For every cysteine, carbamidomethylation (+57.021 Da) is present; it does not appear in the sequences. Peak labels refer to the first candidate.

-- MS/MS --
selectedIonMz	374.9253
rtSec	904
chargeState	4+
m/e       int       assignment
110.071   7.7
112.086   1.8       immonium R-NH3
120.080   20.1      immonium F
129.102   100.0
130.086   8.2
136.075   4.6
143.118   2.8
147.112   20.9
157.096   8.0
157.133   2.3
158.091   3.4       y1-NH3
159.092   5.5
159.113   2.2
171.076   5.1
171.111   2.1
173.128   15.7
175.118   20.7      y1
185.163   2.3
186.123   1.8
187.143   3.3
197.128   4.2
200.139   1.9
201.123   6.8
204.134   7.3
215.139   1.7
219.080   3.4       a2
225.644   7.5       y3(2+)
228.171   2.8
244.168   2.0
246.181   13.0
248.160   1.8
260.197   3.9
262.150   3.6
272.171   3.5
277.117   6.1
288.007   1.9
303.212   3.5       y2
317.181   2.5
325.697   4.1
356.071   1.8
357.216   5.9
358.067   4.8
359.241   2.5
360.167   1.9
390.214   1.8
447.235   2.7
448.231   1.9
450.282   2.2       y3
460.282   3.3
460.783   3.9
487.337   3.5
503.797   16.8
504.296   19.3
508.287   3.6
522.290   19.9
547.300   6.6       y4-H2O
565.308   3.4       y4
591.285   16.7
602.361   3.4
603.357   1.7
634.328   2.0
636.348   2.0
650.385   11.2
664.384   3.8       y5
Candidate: DMDNKDNVDFKR, probability 99%
Calculated monoisotopic mass: 1495.6725 Da
Share of listed intensity explained: 16%
Bond coverage: 5 of 11
Observed mass: 1495.672 Da
Order not fixed by the main ion series: D1-N7

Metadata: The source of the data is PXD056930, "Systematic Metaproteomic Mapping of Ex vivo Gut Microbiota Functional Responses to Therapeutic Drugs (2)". The study tests how 312 therapeutic compounds affect the metaproteomes of six ex vivo cultured human gut microbiota, looking at functional redundancy and antimicrobial resistance proteins. This deposit holds two label-free runs from the drug-screen plates. Sample conditions: organism: human gut metagenome; material: feces (ex vivo cultured gut microbiota). Proteins were proteolysed with trypsin. The measurements used Orbitrap Exploris 480 as the mass spectrometer and HCD for fragmentation.